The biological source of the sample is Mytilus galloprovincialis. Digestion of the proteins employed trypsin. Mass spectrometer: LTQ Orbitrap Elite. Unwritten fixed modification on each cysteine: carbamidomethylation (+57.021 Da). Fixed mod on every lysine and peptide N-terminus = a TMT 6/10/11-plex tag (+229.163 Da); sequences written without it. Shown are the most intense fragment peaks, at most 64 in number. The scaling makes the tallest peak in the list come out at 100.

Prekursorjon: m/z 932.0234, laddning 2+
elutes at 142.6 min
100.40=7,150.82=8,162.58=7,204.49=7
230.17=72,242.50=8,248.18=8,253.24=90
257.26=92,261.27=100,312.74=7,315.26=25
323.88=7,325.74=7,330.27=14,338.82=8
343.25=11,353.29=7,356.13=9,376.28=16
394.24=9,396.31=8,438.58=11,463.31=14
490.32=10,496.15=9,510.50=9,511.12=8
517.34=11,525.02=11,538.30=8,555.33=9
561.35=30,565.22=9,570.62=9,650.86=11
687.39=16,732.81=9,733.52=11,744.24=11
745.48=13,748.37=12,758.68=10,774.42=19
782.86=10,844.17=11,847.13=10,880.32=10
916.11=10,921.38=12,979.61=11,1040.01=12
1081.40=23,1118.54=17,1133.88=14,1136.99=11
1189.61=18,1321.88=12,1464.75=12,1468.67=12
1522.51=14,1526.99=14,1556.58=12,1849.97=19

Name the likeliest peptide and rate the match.
ITGGESWSAALANK
Confidence: 99%

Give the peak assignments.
{"230.17": "whole tag", "315.26": "a1", "343.25": "b1", "376.28": "y1", "490.32": "y2", "561.35": "y3", "687.39": "b5", "745.48": "y5", "774.42": "b6", "1189.61": "b10"}